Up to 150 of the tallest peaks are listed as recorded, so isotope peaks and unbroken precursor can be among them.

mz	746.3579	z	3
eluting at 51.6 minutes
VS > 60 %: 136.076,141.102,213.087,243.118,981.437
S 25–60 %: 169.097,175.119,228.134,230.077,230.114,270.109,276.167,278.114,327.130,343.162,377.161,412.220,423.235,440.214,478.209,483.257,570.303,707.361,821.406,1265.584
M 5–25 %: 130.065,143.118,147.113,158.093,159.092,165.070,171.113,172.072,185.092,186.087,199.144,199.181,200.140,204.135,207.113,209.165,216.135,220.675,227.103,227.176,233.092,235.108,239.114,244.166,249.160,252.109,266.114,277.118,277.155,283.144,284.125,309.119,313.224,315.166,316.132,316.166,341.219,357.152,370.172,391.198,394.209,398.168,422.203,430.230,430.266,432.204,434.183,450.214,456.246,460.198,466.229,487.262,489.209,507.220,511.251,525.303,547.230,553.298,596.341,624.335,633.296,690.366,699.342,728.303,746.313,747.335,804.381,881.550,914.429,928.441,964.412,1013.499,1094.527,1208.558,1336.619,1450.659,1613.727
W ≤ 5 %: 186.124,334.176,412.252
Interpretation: APDGGLLYNAGNIC[Carbamidomethyl]NHFFTR, 99%
Modifications: carbamidomethylation on C14
Molecular formula: C99H145N29O29S
Theoretical neutral mass: 2236.0484 Da
Precursor mass error: +1.6 ppm
Cleavages seen: 17 of 19
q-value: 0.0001
Measured neutral mass: 2236.052 Da
Annotated peaks: 136.08 = imm. Y, 141.10 = a2, 158.09 = y1-NH3, 169.10 = b2, 175.12 = y1, 228.13 = int GGL, 230.08 = int DGG, 266.11 = b3-H2O, 270.11 = int PDG, 276.17 = y2, 284.13 = b3, 327.13 = int PDGG, 341.22 = int GGLL, 343.16 = int DGGL, 357.15 = int NAGN, 370.17 = a5, 391.20 = int LYN, 398.17 = b5, 423.24 = y3, 432.20 = int HFF, 440.21 = int PDGGL, 483.26 = a6, 511.25 = b6, 553.30 = int PDGGLL, 570.30 = y4, 596.34 = a7, 624.34 = b7, 633.30 = y10 2+, 707.36 = y5, 804.38 = y6-NH3, 821.41 = y6, 964.41 = y7-NH3, 981.44 = y7, 1094.53 = y8, 1208.56 = y9, 1265.58 = y10, 1336.62 = y11, 1450.66 = y12, 1613.73 = y13

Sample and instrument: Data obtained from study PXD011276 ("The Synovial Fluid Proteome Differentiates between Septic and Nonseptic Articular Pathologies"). The sample was sourced from Equus caballus. Sample details: material: synovial fluid; health: healthy; collection: post mortem, abattoir; extract: ProteoMiner low-abundance protein enrichment, on-bead tryptic digest. The sample was digested using trypsin. Data acquired on Q Exactive.